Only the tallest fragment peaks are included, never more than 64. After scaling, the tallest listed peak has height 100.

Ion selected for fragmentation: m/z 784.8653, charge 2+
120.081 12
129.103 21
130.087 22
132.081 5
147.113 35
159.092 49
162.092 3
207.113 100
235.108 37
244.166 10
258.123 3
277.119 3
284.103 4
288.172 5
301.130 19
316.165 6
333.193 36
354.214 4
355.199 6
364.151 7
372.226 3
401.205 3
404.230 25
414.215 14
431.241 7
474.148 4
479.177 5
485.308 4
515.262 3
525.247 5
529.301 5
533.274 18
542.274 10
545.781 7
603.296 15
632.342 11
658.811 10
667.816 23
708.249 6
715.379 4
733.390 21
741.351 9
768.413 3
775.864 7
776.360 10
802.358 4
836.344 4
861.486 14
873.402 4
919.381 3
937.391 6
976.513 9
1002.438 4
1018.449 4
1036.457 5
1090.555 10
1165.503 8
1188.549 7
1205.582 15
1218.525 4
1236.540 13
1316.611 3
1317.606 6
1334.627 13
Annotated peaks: 120.081 imm F | 129.103 y(1)-18 | 130.087 y(1)-17 | 147.113 y(1) | 159.092 imm W | 207.113 a(2) | 235.108 b(2) | 258.123 int. AW | 277.119 int. FE | 316.165 y(2)-17 | 333.193 y(2) | 364.151 b(3) | 401.205 int. TVEA | 404.230 y(3) | 431.241 y(7)^2 | 474.148 int. EDND | 479.177 b(4) | 515.262 y(4)-18 | 533.274 y(4) | 545.781 y(9)^2 | 603.296 y(10)^2 | 632.342 y(5) | 658.811 y(11)-18^2 | 667.816 y(11)^2 | 708.249 b(6) | 715.379 y(6)-18 | 733.390 y(6) | 741.351 y(12)^2 | 775.864 p-18^2 | 776.360 p-17^2 | 836.344 b(7) | 861.486 y(7) | 919.381 b(8)-18 | 937.391 b(8) | 976.513 y(8) | 1018.449 b(9)-18 | 1036.457 b(9) | 1090.555 y(9) | 1165.503 b(10) | 1188.549 y(10)-17 | 1205.582 y(10) | 1218.525 b(11)-18 | 1236.540 b(11) | 1316.611 y(11)-18 | 1317.606 y(11)-17 | 1334.627 y(11)
Suggested sequence: SFEDNDKTVEAWK - 99%
Calculated mass: 1567.7155 Da
Matched intensity: 85%
Bonds covered: 12 of 12
Source protein: non-reducing end alpha-L-arabinofuranosidase (PBR_0794, D8E0G9)
Organism: Segatella baroniae
Precursor neutral mass: 1567.716 Da

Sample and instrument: The origin of the sample is Segatella baroniae B14. Sample details: strain: B14; material: cells; medium: M2-B. Proteolysis was carried out with trypsin. Instrument: Q Exactive HF; fragmentation: HCD.